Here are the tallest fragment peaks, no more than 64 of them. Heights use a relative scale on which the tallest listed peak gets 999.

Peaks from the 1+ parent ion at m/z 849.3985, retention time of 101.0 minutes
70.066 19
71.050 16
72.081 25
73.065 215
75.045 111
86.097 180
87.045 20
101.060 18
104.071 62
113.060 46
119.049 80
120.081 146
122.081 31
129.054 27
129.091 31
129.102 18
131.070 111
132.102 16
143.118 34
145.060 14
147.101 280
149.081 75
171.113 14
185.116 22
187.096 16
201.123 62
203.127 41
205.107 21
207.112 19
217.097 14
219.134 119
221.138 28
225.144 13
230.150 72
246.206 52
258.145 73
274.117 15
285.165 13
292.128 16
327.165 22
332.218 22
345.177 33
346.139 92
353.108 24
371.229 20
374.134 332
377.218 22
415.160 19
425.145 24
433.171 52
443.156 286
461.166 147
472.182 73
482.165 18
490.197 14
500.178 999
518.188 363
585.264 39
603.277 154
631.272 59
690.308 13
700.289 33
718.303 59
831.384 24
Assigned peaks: 86.097 (imm. L/I), 120.081 (imm. F), 132.102 (y1+), 143.118 (internal-GI-CO), 145.060 (internal-SG), 171.113 (internal-GI), 201.123 (y2-H2O+), 219.134 (y2+), 258.145 (internal-SGI), 274.117 (internal-FSG-H2O), 292.128 (internal-FSG), 332.218 (y3+), 345.177 (internal-SGIS), 346.139 (a3+), 371.229 (y4-H2O+), 374.134 (b3+), 433.171 (a4+), 443.156 (b4-H2O+), 461.166 (b4+), 500.178 (b5-H2O+), 518.188 (b5+), 603.277 (a6+), 631.272 (b6+), 690.308 (a7+), 700.289 (b7-H2O+), 718.303 (b7+), 831.384 (parent-H2O+)
Peptide candidates: {"(-17.03)-QDFSGISL": "confident, 99%"}
Mods: cyclisation to pyroglutamate on the N-terminus; Mass error: -0.4 ppm; Cleavages seen: 5 of 7; From protein: E3 ubiquitin-protein ligase UBR2 (UBR2, Q8IWV8); Position in protein: 1430-1437; Species: Homo sapiens; Measured neutral mass: 848.391 Da

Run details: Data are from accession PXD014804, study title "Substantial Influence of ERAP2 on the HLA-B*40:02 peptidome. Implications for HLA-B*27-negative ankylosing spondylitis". The origin of the sample is Homo sapiens. Conditions of this sample: strain: HMy2.C1R transfected with HLA-B*40:02; material: B lymphoblastoid cells; extract: HLA class I-bound peptides (W6/32 immunoaffinity, acid elution). Sample preparation did not include digestion with a protease. Fragmentation: HCD; instrument: Q Exactive.